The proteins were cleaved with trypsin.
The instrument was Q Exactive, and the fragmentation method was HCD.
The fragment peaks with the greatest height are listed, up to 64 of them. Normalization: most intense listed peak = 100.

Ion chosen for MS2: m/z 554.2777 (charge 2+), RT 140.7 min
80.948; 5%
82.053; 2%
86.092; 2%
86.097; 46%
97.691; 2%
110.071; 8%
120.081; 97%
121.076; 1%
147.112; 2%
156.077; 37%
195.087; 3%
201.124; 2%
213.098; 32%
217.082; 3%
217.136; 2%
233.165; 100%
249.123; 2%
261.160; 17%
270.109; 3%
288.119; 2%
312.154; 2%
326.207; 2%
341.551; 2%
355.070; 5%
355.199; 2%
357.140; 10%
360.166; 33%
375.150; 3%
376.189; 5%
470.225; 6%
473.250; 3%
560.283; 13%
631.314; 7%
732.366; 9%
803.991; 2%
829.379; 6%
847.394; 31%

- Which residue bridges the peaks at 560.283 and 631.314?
  The difference is 71.031, which corresponds to alanine (A), residue mass 71.037.

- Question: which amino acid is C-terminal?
  Histidine [H].

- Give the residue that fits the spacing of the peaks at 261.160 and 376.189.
  The gap equals 115.029 and corresponds to aspartate (D), which has a residue mass of 115.027.

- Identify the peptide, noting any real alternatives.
  FIDTASIFGH (confidence 99%)

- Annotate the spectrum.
  - 156.077: y1 +H
- 213.098: y2 +G
- 360.166: y3 +F
- 473.250: y4 +I
- 560.283: y5 +S
- 631.314: y6 +A
- 732.366: y7 +T
- 847.394: y8 +D
- 261.160: b2 +FI
- 376.189: b3 +D
- 195.087: y2-H2O
- 829.379: y8-H2O
- 233.165: a2
- 201.124: int(SI)
- 217.082: int(DT)
- 270.109: int(DTA-H2O)
- 288.119: int(DTA)
- 375.150: int(DTAS)
- 86.097: imm. L/I
- 110.071: imm. H
- 120.081: imm. F

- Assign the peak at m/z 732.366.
  The identity of the m/z 732.366 peak is y7: the last 7 residues (TASIFGH), charge 1+.

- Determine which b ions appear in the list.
  b2 and b3.

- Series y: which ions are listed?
  y1, y2, y3, y4, y5, y6, y7 and y8.

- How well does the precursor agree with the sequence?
  The theoretical m/z is 554.2771, which gives an error of +1.1 ppm.